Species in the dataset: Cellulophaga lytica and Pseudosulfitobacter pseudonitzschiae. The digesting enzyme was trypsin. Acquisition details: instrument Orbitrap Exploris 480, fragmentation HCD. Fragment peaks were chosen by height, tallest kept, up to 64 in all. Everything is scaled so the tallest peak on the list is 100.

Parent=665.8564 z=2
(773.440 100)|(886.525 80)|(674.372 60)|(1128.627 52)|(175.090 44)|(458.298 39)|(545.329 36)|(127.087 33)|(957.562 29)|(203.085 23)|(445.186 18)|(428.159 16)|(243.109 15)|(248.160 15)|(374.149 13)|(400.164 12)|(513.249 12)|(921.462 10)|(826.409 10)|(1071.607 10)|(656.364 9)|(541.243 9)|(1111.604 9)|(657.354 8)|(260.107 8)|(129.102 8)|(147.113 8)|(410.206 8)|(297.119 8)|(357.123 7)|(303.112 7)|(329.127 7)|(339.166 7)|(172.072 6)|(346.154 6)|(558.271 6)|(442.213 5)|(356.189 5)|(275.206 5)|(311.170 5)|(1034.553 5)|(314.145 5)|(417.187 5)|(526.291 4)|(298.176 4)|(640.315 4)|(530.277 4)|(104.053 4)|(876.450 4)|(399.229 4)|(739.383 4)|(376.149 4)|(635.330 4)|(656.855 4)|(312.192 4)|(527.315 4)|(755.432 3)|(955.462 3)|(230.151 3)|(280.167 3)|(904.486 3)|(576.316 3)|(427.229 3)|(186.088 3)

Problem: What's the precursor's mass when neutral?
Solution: The calculation (m/z − 1.00728) × 2 returns 1329.698 Da.

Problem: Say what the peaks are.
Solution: y1 = 147.113, y2 = 248.160, y4 = 458.298, y5 = 545.329, y6 = 674.372, y7 = 773.440, y8 = 886.525, y9 = 957.562, y10 = 1071.607, y11 = 1128.627, b2 = 203.085, b3 = 260.107, b4 = 374.149, b5 = 445.186, b6 = 558.271, y1-18 = 129.102, y2-18 = 230.151, y5-18 = 527.315, y6-18 = 656.364, y7-18 = 755.432, y11-17 = 1111.604, b4-17 = 357.123, b5-17 = 428.159, b6-17 = 541.243, b7-17 = 640.315, a2 = 175.090, a4 = 346.154, a6 = 530.277, precursor-18^2+ = 656.855, internal GN = 172.072, internal NA = 186.088, internal GNA = 243.109, internal SPI-18 = 280.167, internal SPI = 298.176, internal MGN = 303.112, internal PIT = 312.192, M immonium = 104.053

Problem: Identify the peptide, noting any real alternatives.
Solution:
- AMGNALVESPITK, probability 0.99

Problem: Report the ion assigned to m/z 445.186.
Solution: At m/z 445.186 the ion is b5, which denotes the first 5 residues (AMGNA), charge 1+.

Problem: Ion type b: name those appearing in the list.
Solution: b2, b3, b4, b5 and b6.

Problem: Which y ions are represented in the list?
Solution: y1, y2, y4, y5, y6, y7, y8, y9, y10 and y11.

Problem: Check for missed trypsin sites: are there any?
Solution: No missed cleavages.